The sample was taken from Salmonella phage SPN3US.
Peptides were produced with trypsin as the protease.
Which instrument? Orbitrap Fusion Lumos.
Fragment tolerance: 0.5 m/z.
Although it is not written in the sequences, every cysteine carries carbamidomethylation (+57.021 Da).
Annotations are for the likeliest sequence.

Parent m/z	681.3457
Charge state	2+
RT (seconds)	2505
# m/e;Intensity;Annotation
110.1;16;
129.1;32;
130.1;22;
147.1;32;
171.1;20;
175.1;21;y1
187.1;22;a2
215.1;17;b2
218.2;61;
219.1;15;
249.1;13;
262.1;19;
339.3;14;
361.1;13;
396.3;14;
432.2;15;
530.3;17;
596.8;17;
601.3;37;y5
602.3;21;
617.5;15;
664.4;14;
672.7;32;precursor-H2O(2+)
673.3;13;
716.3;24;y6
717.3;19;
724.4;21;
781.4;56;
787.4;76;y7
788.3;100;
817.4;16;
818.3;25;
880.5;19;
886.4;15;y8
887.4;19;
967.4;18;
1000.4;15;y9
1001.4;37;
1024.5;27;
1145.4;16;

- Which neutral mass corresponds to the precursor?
  It comes to 1360.677 Da, via (m/z − 1.00728) × 2.

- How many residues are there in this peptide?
  Peptide length = 12 residues.

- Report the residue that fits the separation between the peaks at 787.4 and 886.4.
  The residue mass of valine (V) is 99.1, which matches the gap of 99.0.

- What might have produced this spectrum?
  {"LTM[+15.9949]NVADNAQLR": "confident"}